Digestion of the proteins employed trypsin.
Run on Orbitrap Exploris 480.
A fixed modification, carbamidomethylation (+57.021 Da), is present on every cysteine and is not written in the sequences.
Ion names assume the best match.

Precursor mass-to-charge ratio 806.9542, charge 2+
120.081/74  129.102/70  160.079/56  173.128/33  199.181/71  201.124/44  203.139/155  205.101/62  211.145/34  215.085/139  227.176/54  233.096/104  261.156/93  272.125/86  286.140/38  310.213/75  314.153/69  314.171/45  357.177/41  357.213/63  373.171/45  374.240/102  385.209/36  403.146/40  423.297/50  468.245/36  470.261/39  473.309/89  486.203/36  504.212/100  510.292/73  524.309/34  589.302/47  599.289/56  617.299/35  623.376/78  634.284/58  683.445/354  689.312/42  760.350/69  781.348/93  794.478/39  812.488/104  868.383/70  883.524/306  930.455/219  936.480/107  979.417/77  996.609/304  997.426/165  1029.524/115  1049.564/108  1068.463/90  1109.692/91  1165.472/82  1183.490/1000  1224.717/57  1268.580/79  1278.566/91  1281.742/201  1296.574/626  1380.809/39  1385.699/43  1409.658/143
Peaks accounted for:
| m/z | ion |
|---|---|
| 261.16 | y2 +NK |
| 374.24 | y3 +I |
| 473.31 | y4 +V |
| 683.45 | y6 +PI |
| 812.49 | y7 +E |
| 883.52 | y8 +A |
| 996.61 | y9 +I |
| 1109.69 | y10 +I |
| 1224.72 | y11 +D |
| 1281.74 | y12 +G |
| 1380.81 | y13 +V |
| 233.10 | b2 +MT |
| 504.21 | b5 +VGD |
| 617.30 | b6 +I |
| 930.46 | b9 +IAE |
| 129.10 | y1-H2O |
| 357.21 | y3-NH3 |
| 794.48 | y7-H2O |
| 215.09 | b2-H2O |
| 314.15 | b3-H2O |
| 486.20 | b5-H2O |
| 599.29 | b6-H2O |
| 205.10 | a2 |
| 589.30 | a6 |
| 272.13 | int. VGD |
| 286.14 | int. GDI |
| 310.21 | int. PIV |
| 314.17 | int. IAE |
| 373.17 | int. TVGD |
| 385.21 | int. VGDI |
| 423.30 | int. PIVI |
Putative IDs:
- MTVGDIIAEPIVINK (confidence 99%)
Modified residues: none
Mass error: +2.0 ppm
Intensity explained: 45%
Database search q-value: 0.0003